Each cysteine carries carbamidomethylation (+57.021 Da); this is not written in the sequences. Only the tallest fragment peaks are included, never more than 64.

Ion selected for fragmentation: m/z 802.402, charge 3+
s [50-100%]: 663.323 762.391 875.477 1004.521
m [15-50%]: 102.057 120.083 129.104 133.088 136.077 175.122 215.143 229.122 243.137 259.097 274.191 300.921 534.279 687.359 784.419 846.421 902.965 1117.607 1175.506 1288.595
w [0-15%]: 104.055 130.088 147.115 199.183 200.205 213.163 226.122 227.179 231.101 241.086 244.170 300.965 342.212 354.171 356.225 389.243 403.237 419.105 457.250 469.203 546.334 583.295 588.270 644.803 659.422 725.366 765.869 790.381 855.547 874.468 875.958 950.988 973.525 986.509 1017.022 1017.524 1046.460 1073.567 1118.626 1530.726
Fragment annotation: 102.06 (E immonium), 104.06 (M immonium), 175.12 (y1), 199.18 (internal-LL-CO), 213.16 (internal-LV), 215.14 (internal-EL-CO), 226.12 (b2-NH3), 227.18 (internal-LL), 229.12 (internal-VE), 231.10 (internal-EE-CO), 241.09 (internal-EE-H2O), 243.14 (internal-EL), 259.10 (internal-EE), 274.19 (y2), 356.23 (internal-ELL), 403.24 (y3), 457.25 (b4), 534.28 (y4), 644.80 (b11(2+)), 663.32 (y5), 687.36 (b6), 762.39 (y6), 765.87 (b13(2+)), 875.48 (y7), 986.51 (y8-H2O), 1004.52 (y8), 1046.46 (b9), 1117.61 (y9), 1175.51 (b10), 1288.60 (b11), 1530.73 (b13)
ID: NKVDMVDDEELLELVEMEVR
Posterior probability: 98%
Could also be: n/a
Monoisotopic mass: 2404.1502 Da
Share of listed intensity explained: 64%
Cleavages seen: 13 of 19
Neutral mass: 2404.184 Da
Order taken from the database: N1-D4, M5-V6, D7-E9

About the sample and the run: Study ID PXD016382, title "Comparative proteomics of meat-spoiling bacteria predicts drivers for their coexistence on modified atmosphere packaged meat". Sample conditions: material: bacterial cells; medium: meat simulation medium; time: exponential growth phase. Protein digestion was performed with trypsin. Spectra were recorded on Q Exactive HF-X using HCD fragmentation.